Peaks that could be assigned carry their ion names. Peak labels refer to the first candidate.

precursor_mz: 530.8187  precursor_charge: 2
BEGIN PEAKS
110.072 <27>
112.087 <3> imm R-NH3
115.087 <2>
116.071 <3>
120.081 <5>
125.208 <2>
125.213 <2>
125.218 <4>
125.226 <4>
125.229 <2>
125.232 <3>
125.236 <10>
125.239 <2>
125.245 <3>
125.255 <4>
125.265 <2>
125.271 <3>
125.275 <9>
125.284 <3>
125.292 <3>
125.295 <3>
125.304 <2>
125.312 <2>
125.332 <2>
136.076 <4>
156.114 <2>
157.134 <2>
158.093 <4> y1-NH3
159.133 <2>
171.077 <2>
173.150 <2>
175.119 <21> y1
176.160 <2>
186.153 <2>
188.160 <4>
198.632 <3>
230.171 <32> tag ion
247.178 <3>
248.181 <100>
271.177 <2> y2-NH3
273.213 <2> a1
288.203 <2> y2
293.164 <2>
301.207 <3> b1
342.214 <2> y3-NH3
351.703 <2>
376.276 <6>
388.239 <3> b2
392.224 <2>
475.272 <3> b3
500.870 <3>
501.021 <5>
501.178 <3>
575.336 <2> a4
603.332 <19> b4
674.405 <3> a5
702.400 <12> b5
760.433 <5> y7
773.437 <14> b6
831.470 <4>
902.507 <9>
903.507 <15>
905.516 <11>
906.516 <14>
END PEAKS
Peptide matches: {"[TMT6plex]-ASSQVAIR": "99%"}
Formula: C42[13C]4H82N13[15N]O14
Intensity explained: 30%
From protein: Malate dehydrogenase (MDH1, A0A8C5C5H9)
Species: Gadus morhua
Order not fixed by the main ion series: none

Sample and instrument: Taxonomy: Gadus morhua. Sample details: material: liver. Digestion protease: trypsin. Which instrument and fragmentation? Q Exactive and HCD.